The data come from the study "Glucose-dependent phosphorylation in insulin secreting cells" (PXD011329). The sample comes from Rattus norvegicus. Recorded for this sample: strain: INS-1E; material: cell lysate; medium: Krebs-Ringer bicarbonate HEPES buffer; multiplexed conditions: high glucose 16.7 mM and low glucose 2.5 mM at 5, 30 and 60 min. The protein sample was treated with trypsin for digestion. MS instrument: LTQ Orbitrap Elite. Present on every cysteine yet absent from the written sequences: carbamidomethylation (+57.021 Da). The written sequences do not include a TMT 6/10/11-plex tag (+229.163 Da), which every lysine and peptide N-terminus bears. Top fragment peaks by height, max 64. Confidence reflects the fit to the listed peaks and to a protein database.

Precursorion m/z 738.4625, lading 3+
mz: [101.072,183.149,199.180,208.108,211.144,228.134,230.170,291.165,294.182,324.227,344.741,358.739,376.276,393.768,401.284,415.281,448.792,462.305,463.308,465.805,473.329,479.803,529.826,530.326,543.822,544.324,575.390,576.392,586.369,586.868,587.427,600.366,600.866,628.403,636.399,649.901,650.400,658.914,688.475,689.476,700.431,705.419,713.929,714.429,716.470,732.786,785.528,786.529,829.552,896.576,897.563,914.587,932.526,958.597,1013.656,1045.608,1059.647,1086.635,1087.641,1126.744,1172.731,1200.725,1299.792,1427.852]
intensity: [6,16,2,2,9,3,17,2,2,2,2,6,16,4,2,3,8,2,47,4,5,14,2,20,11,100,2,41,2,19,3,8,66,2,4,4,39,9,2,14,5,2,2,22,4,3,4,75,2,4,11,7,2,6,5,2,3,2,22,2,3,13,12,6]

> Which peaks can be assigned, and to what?
b5++ = 544.324, y5 = 786.529, b6++ = 600.866, y2 = 463.308, y3 = 576.392, b7++ = 650.400, b5 = 1087.641, b8++ = 714.429, intact tag = 230.170, y1 = 376.276, internal PI-CO = 183.149, y4 = 689.476, b4++ = 479.803, b6 = 1200.725, b7 = 1299.792, y6-NH3 = 897.563, internal PI = 211.144, y6-H2O++ = 448.792, y6 = 914.587, b2++ = 358.739, imm Q = 101.072, b8 = 1427.852, b4 = 958.597, y7 = 1013.656, y5++ = 393.768, y6-H2O = 896.576, b2 = 716.470, b3++ = 415.281, internal VQ = 228.134, a5 = 1059.647, a6 = 1172.731, parent-NH3+++ = 732.786, b1 = 587.427, b3 = 829.552, b8-H2O++ = 705.419, internal PII = 324.227, a2 = 688.475, y8 = 1126.744

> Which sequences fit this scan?
KELEEIVQPIISK
Estimated confidence: firm

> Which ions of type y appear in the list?
y1, y2, y3, y4, y5, y6, y7 and y8.

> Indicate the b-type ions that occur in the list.
b1, b2, b3, b4, b5, b6, b7 and b8.

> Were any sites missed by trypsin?
Missed cleavages: 1; C-terminal to K1.